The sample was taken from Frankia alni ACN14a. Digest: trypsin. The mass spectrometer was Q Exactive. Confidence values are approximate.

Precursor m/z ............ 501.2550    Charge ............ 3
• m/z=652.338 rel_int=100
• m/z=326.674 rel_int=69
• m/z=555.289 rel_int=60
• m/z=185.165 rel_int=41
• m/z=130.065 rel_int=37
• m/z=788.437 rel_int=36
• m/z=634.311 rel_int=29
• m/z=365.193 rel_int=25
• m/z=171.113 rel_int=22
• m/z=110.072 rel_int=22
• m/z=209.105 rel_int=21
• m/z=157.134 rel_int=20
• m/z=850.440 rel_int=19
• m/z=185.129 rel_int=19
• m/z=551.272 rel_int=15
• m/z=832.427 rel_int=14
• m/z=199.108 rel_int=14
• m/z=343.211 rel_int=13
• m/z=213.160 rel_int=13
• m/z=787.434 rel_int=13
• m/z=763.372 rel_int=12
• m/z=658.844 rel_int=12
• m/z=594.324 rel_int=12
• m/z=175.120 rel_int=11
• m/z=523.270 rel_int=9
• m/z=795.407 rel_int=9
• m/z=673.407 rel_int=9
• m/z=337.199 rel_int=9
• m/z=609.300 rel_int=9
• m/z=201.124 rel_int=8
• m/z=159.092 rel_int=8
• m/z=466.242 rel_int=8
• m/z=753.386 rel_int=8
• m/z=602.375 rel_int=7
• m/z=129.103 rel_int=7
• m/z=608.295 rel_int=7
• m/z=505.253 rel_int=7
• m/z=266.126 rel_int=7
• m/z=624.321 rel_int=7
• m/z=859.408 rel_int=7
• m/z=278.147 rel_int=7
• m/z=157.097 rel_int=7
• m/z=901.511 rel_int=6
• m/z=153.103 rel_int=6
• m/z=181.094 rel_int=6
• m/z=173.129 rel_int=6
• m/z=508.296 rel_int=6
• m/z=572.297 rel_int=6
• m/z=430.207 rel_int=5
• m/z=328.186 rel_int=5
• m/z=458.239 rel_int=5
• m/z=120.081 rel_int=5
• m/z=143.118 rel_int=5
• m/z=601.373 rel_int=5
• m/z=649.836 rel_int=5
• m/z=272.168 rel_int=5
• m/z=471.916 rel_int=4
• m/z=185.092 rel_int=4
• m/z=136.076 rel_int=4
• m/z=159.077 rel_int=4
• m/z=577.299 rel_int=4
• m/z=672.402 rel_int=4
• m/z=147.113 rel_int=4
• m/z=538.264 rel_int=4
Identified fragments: [(343.211, "y3"), (458.239, "y4"), (555.289, "y5"), (278.147, "y5²⁺"), (652.338, "y6"), (326.674, "y6²⁺"), (753.386, "y7"), (850.440, "y8"), (209.105, "b2"), (266.126, "b3"), (365.193, "b4"), (551.272, "b5"), (538.264, "y5-NH3"), (832.427, "y8-H2O"), (634.311, "b6-H2O"), (337.199, "a4"), (129.103, "int(GV-CO)"), (157.097, "int(GV)"), (171.113, "int(TP-CO)"), (199.108, "int(TP)"), (466.242, "int(PPDR)"), (110.072, "immonium H"), (159.092, "immonium W")]
Leading candidate: HAGVWTPTPPDRAP (firm)
Molecular formula: C68H100N20O19
Theoretical neutral mass: 1500.7474 Da
Precursor mass error: -2.8 ppm
Intensity explained: 55%
Backbone bonds with an ion: 10 of 13
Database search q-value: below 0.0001
Organism: Frankia alni
Observed mass: 1500.743 Da
Residues whose order the peaks leave open: H1-A2, R12-P14